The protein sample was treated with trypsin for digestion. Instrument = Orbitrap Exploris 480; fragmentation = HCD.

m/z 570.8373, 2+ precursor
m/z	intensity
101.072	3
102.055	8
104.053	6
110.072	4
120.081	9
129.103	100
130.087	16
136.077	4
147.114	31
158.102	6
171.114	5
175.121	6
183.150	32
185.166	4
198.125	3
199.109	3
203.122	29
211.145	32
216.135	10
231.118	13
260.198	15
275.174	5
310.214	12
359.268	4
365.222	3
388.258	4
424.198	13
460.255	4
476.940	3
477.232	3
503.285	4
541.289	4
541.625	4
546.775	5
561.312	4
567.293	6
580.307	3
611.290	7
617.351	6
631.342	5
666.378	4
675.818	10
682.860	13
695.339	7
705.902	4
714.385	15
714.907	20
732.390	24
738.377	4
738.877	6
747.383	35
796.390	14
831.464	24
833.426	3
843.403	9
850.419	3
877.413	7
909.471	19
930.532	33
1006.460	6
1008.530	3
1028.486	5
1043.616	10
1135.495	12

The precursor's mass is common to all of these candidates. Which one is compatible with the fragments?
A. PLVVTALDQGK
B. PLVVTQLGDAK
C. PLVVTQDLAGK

C - PLVVTQDLAGK. Matching b and y ions: 8 for A, 9 for B and 11 for C.

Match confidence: high, 99%
Peak labels:
101.072: imm Q
129.103: y1-H2O
130.087: y1-NH3
147.114: y1
183.150: a2
211.145: b2
275.174: y3
310.214: b3
388.258: y4
503.285: y5
631.342: y6
714.385: y7-H2O
732.390: y7
831.464: y8
930.532: y9
1043.616: y10